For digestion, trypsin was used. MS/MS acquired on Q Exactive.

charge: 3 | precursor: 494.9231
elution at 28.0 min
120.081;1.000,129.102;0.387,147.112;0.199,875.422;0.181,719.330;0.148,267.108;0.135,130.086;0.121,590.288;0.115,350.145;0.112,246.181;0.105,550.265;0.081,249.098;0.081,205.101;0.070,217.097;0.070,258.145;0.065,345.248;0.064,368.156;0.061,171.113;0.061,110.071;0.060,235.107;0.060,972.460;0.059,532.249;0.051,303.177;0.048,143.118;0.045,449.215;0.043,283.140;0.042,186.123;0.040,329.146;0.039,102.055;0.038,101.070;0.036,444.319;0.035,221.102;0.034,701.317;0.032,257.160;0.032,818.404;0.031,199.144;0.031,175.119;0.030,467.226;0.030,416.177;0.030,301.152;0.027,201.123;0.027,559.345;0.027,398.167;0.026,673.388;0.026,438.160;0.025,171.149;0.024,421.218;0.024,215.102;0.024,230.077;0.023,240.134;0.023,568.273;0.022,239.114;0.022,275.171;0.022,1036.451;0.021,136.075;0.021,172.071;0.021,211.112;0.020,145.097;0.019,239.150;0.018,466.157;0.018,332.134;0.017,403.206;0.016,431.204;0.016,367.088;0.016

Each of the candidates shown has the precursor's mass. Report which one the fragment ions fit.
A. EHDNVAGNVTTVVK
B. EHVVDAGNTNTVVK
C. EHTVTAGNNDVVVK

C: EHTVTAGNNDVVVK. b and y ions with a match: 4 for A, 4 for B and 10 for C.

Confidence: confident, 99%
Fragment assignments:
- 102.055: a1
- 110.071: imm. H
- 129.102: y1-H2O
- 130.086: y1-NH3
- 147.112: y1
- 239.114: a2
- 246.181: y2
- 249.098: b2-H2O
- 267.108: b2
- 329.146: internal NDV
- 345.248: y3
- 350.145: b3-H2O
- 368.156: b3
- 444.319: y4
- 449.215: b4-H2O
- 467.226: b4
- 550.265: b5-H2O
- 559.345: y5
- 568.273: b5
- 673.388: y6
Probable co-eluting peptide: IGVESAEQR, 2+, precursor 494.76. Ions: b2 171.113, y1 175.119, y2 303.177, y5 590.288, y6 719.330, y7 818.404, y8 875.422